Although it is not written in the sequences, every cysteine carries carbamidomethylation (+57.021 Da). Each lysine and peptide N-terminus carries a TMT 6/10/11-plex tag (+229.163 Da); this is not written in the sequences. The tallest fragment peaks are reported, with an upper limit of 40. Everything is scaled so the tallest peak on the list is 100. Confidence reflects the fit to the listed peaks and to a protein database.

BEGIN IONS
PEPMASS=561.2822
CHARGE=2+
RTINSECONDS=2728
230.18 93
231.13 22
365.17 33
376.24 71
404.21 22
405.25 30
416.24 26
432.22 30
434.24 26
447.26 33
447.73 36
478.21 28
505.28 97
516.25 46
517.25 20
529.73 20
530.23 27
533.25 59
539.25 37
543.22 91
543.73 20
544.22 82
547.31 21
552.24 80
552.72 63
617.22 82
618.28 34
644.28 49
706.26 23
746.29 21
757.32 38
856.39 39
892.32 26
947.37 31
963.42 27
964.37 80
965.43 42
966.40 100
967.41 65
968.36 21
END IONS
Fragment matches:
b(2)	416.24
b(3)-NH3	530.23
b(3)	547.31
precursor-H2O²⁺	552.24
y(7)	706.26
b(8)	947.37
Proposed peptides: {"GEMATGNGR": "90%"}
Elemental formula: C41[13C]4H77N14[15N]O16S; Calculated mass: 1120.5498 Da; Precursor mass error: +0.0 ppm; Share of listed intensity explained: 12%; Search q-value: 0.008; Protein match: Prefoldin subunit 3 (VBP1, P61758); Precursor neutral mass: 1120.550 Da; Stretches of unproven order: G1-E2, A4-G8

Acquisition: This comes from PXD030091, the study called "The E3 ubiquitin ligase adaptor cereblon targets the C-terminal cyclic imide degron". Species listed for the study: Homo sapiens and Bos taurus. Sample conditions: strain: HEK293T; material: cells. The enzyme used for digestion was trypsin. These are CID spectra acquired on Orbitrap Fusion Lumos. Fragment masses are of low resolution, good to about 0.5 m/z.